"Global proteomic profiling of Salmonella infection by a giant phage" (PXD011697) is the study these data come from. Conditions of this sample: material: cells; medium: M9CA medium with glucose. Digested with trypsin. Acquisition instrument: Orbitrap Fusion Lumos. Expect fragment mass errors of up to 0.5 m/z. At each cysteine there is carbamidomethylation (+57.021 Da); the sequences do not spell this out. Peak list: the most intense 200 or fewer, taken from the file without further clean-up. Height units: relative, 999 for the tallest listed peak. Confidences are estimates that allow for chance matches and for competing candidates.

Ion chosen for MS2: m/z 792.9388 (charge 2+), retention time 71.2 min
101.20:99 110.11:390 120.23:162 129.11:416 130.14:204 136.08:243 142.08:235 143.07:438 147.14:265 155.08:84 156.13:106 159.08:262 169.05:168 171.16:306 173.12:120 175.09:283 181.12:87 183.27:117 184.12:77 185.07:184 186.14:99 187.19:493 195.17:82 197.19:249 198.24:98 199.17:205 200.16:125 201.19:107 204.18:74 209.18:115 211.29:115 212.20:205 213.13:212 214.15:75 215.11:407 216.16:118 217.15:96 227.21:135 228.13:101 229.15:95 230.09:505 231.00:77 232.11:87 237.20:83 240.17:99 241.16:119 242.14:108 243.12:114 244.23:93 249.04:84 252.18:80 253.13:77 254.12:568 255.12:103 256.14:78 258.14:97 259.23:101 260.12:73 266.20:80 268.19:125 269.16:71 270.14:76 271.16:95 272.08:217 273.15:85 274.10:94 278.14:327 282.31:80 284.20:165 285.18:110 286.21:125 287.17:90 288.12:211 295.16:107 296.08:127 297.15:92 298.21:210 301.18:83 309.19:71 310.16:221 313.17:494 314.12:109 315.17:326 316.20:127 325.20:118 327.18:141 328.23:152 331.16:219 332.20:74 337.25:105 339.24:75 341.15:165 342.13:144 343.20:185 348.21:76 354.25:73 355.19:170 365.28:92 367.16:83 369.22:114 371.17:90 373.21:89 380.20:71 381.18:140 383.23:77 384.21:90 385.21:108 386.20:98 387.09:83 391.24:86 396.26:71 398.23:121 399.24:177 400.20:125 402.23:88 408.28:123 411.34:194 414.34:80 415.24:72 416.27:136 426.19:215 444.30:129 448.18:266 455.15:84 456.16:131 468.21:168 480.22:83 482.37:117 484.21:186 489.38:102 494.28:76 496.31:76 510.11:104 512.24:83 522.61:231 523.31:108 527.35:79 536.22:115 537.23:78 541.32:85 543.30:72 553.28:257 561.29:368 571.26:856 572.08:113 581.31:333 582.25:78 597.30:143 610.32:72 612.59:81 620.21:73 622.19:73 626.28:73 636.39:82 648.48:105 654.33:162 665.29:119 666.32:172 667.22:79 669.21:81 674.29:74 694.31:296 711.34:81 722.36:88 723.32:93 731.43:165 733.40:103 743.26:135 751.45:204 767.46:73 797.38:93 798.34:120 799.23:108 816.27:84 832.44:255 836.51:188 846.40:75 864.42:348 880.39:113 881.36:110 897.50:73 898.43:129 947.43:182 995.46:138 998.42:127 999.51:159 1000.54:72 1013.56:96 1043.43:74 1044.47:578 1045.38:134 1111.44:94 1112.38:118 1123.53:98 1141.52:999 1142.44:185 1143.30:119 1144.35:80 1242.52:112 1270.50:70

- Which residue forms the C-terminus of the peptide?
  Lysine, i.e. K.

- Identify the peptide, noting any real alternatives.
  LTGATPPDTGILGIMK (99%)

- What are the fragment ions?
  129.11  y1-H2O
147.14  y1
187.19  a2
215.11  b2
254.12  b3-H2O
272.08  b3
278.14  y2
315.17  a4
325.20  b4-H2O
343.20  b4
373.21  y3-H2O
391.24  y3
426.19  b5-H2O
444.30  b5
448.18  y4
541.32  b6
543.30  y5-H2O
561.29  y5
571.26  y11 2+
610.32  a7
620.21  b7-H2O
674.29  y6
731.43  y7
832.44  y8
947.43  y9
1044.47  y10
1045.38  y10 13C
1141.52  y11
1142.44  y11 13C

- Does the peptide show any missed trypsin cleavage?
  Count: 0.

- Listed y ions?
  y1, y2, y3, y4, y5, y6, y7, y8, y9, y10 and y11.

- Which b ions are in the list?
  b2, b3, b4, b5 and b6.